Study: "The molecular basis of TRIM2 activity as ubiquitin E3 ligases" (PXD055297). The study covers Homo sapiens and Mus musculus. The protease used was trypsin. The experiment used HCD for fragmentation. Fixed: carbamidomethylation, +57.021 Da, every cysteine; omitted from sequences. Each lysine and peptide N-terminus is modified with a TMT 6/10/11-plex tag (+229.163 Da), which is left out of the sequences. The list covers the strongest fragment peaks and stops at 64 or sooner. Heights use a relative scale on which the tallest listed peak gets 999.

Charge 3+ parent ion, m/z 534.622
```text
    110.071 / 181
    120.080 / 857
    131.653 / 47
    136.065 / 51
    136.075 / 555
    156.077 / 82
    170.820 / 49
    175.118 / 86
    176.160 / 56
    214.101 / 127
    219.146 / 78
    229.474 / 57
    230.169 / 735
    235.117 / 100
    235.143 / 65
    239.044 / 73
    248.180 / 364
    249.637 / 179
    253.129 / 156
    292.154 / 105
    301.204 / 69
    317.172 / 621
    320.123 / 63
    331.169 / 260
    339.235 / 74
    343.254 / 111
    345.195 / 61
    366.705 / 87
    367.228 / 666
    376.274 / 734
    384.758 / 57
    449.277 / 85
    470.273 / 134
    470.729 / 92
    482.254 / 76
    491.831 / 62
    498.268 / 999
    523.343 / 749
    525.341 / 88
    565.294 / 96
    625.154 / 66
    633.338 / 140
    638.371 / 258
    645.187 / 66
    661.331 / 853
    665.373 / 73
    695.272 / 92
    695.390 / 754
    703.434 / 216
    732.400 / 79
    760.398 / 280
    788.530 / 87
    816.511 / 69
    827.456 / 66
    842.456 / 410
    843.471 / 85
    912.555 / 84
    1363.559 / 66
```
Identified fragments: 376.274: y1; 523.343: y2; 638.371: y3; 695.390: y4; 842.456: y5; 367.228: b1; 498.268: b2; 249.637: b2++; 661.331: b3; 331.169: b3++; 760.398: b4; 339.235: a1; 470.273: a2; 633.338: a3; 732.400: a4; 320.123: internal FGD; 110.071: imm. H; 120.080: imm. F; 136.075: imm. Y; 230.169: intact tag
Top candidate: HMYVFGDFK (secure, 99%)
Chemical formula: C71[13C]8H114N14[15N]2O17S; Theoretical neutral mass: 1600.8478 Da; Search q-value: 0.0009; Stretches of unproven order: none